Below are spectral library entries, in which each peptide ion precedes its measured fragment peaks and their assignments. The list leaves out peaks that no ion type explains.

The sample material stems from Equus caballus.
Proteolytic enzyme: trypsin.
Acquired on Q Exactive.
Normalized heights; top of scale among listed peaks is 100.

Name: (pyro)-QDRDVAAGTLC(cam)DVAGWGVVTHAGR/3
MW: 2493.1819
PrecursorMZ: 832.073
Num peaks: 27
110.072 40 immonium H
133.044 37 immonium C(cam)
143.118 24 internal VA-CO
159.092 100 immonium W
171.113 17 internal VA
175.119 30 y1
201.124 18 internal VT
232.141 11 y2
244.108 18 internal GW
276.065 44 internal C(cam)D
303.178 26 y3
389.149 20 internal LC(cam)D
400.198 26 internal GWGV
440.238 17 y4
520.277 18 y10²⁺
541.287 38 y5
640.356 42 y6
668.300 38 b6
739.338 38 b7
796.360 21 b8
796.442 83 y8
897.403 40 b9
1010.495 32 b10
1039.545 83 y10
1110.583 77 y11
1285.551 61 b12
1512.672 31 b15
ID confidence: 99%

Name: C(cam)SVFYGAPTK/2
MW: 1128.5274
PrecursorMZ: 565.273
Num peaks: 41
120.081 30 immonium F
129.066 10 internal GA
129.103 23 y1-H2O
130.087 14 y1-NH3
133.043 33 a1
136.076 43 immonium Y
141.103 3 internal AP-CO
147.113 30 y1
159.113 4 internal SV-CO
169.098 2 internal AP
171.113 10 internal PT-CO
181.097 2 internal PT-H2O
187.108 2 internal SV
193.098 2 internal YG-CO
199.108 14 internal PT
219.150 7 internal VF-CO
220.076 40 a2
221.092 4 internal YG
226.119 3 internal GAP
230.060 29 b2-H2O
230.150 6 y2-H2O
247.145 3 internal VF
248.071 31 b2
248.161 20 y2
283.145 8 internal FY-CO
292.130 5 internal YGA
311.140 5 internal FY
319.144 5 a3
327.204 16 y3-H2O
329.129 40 b3-H2O
334.177 2 internal SVF
345.214 100 y3
347.139 18 b3
368.161 13 internal FYG
416.252 11 y4
439.200 3 internal FYGA
473.273 25 y5
636.337 25 y6
783.406 26 y7
882.474 10 y8
969.503 3 y9
ID confidence: 99%

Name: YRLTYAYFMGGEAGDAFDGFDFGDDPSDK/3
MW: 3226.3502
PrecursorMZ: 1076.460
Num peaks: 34
102.056 6 immonium E
104.053 19 immonium M
115.051 13 internal GG
120.081 86 immonium F
129.103 13 y1-H2O
130.087 7 y1-NH3
136.076 52 immonium Y
147.113 10 y1
187.072 11 internal GE
235.108 6 internal YA
244.093 24 internal GGE
262.140 20 y2
263.103 12 internal FD
300.120 22 internal DPS
303.146 11 b2-NH3
315.130 13 internal GGEA
320.125 16 internal FDG
349.173 11 y3
435.152 15 internal DGFD
446.226 100 y4
561.253 16 y5
733.303 25 y7
768.404 19 b6
880.371 26 y8
931.469 32 b7
995.397 13 y9
1050.540 18 a8
1078.540 25 b8
1181.582 16 a9
1199.487 15 y11
1209.582 19 b9
1266.599 10 b10
1314.511 12 y12
1315.514 13 y12 M+1
ID confidence: 99%

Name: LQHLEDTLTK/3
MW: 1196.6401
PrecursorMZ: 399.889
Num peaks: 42
101.072 8 immonium Q
101.108 6 immonium K
102.056 23 immonium E
110.072 100 immonium H
129.103 100 y1-H2O
130.087 67 y1-NH3
147.113 78 y1
187.145 17 internal TL-CO
189.087 7 internal DT-CO
190.109 5 b3²⁺
197.129 8 internal TL-H2O
199.072 3 internal DT-H2O
215.140 16 internal TL
217.082 7 internal DT
223.156 9 internal HL-CO
225.124 4 b2-NH3
230.151 21 y2-H2O
243.135 7 internal LE
248.161 76 y2
251.151 17 internal HL
266.125 11 internal QH
328.114 5 internal EDT-H2O
346.125 4 internal EDT
361.199 13 b3-H2O
361.246 13 y3
362.183 30 b3-NH3
379.210 41 b3
380.192 4 internal HLE
444.283 4 y4-H2O
459.209 4 internal LEDT
462.293 18 y4
469.752 5 y8-H2O²⁺
478.757 13 y8²⁺
495.221 7 internal HLED
533.782 16 y9-H2O²⁺
577.320 14 y5
621.337 4 b5
688.357 8 y6-H2O
706.364 15 y6
736.362 5 b6
819.455 17 y7
837.413 5 b7
ID confidence: 99%